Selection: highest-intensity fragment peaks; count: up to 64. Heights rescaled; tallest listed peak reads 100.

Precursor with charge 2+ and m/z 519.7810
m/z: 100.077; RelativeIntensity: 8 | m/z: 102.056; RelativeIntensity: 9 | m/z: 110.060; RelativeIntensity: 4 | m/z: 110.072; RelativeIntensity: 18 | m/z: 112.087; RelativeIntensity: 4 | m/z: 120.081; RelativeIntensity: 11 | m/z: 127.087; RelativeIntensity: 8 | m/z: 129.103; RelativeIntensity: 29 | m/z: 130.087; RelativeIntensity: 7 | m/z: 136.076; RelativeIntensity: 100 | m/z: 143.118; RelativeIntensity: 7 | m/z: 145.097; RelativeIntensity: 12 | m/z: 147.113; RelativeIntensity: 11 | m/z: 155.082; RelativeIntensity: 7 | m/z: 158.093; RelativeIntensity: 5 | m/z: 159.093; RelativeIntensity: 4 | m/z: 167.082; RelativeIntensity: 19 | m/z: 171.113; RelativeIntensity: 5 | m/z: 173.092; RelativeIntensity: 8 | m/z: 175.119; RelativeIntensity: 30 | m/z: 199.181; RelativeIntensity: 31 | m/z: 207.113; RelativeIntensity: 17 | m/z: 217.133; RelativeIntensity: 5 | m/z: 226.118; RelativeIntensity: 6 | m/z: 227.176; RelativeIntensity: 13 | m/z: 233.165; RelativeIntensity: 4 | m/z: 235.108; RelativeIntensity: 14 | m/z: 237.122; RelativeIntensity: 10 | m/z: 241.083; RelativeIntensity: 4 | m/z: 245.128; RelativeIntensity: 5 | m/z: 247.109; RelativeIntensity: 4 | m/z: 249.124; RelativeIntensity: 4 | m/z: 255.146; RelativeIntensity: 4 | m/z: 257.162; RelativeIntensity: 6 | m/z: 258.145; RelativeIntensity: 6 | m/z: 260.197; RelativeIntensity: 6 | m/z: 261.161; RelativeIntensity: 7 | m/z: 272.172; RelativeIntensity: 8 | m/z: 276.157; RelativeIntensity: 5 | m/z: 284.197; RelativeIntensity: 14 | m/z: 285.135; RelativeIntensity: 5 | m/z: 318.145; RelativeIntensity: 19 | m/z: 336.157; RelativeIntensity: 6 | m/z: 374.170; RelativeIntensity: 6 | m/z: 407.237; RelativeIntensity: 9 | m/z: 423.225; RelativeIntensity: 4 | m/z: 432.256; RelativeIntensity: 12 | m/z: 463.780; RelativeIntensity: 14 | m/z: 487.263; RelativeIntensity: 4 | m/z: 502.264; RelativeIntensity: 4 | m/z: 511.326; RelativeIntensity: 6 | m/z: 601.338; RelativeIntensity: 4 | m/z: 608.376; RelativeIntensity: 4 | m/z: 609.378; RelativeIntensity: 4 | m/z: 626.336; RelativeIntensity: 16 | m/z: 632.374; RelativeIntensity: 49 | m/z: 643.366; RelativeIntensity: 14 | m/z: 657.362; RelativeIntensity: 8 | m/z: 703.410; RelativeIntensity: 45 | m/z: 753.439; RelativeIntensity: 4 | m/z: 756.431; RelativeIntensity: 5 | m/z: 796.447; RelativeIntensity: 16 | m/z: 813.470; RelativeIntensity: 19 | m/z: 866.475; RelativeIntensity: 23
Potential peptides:
#1 ATYALSSAVR [0.99]
Molecular formula: C45H75N13O15
Matched intensity: 49%
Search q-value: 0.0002
Source protein: Hsp70 nucleotide exchange factor fes-1 (fes-1, Q9C239)
Observed mass: 1037.547 Da
Assigned peaks: 175.119: y1 +R; 432.256: y4 +SAV; 632.374: y6 +LS; 703.410: y7 +A; 866.475: y8 +Y; 173.092: b2 +AT; 336.157: b3 +Y; 158.093: y1-NH3; 257.162: y2-NH3; 155.082: b2-H2O; 318.145: b3-H2O; 502.264: b5-H2O; 145.097: a2; 143.118: int. AV-CO; 171.113: int. AV; 207.113: int. YA-CO; 235.108: int. YA; 258.145: int. SAV; 112.087: imm R-NH3; 136.076: imm Y

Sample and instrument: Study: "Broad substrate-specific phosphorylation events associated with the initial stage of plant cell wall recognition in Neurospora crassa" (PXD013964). The origin of the sample is Neurospora crassa. Cleaved with trypsin. Data acquired on Q Exactive.